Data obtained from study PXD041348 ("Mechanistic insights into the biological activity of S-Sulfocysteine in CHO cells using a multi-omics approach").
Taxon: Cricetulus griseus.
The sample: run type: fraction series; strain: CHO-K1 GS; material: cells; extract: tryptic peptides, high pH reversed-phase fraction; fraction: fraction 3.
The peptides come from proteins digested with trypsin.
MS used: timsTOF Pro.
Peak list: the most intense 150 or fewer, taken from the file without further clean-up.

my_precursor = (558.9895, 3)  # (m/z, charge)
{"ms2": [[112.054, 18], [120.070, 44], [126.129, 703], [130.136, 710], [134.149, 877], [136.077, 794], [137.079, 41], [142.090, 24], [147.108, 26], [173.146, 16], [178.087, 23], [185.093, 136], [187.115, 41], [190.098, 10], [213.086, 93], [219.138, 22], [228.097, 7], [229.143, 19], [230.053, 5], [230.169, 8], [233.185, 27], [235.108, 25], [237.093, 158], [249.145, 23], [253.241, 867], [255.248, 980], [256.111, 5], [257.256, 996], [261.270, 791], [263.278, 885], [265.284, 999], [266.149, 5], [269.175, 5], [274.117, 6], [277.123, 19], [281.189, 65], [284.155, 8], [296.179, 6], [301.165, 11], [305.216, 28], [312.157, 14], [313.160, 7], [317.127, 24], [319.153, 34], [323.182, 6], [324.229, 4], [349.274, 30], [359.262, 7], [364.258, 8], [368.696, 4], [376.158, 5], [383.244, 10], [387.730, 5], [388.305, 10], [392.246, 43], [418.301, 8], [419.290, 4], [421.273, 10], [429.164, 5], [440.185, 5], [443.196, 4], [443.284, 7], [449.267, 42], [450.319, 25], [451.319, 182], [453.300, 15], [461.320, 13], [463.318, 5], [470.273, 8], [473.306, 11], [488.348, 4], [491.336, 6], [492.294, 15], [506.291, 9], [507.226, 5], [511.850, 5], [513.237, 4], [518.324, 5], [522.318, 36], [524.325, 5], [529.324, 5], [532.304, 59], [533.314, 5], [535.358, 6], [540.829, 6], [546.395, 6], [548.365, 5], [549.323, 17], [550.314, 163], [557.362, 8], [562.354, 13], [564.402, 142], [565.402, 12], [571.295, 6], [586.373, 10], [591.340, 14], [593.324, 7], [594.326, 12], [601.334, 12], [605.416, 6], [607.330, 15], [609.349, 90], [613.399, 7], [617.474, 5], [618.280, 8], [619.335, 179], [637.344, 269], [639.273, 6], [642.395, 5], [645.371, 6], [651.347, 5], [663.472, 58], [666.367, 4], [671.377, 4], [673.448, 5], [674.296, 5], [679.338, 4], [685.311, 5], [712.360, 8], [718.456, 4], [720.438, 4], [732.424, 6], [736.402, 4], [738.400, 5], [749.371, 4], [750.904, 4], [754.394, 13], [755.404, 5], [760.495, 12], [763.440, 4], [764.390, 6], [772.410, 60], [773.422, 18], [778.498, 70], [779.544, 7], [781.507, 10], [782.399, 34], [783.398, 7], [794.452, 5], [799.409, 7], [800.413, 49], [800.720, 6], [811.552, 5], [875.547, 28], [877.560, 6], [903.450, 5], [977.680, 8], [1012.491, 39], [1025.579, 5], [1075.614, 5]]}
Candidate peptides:
  (tmtpro)-SGTSYPDVLK(tmtpro): 99%
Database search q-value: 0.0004; Organism: Bos taurus; Precursor neutral mass: 1673.947 Da
Ion assignments: reporter ion (126.13) | reporter ion (130.14) | reporter ion (134.15) | imm(Y) (136.08) | imm(Y) iso1 (137.08) | cleaved tag (305.22) | int. PDV (312.16) | b1+ (392.25) | a2+ (421.27) | b2+ (449.27) | y1+ (451.32) | a3+ (522.32) | b3-H2O+ (532.30) | y2-H2O+ (546.40) | b3+ (550.31) | y2+ (564.40) | y2+ iso1 (565.40) | a4+ (609.35) | b4-H2O+ (619.34) | b4+ (637.34) | y3+ (663.47) | y4-H2O+ (760.50) | a5+ (772.41) | y4+ (778.50) | b5-H2O+ (782.40) | b5-H2O+ iso1 (783.40) | b5+ (800.41) | y5+ (875.55) | b7+ (1012.49)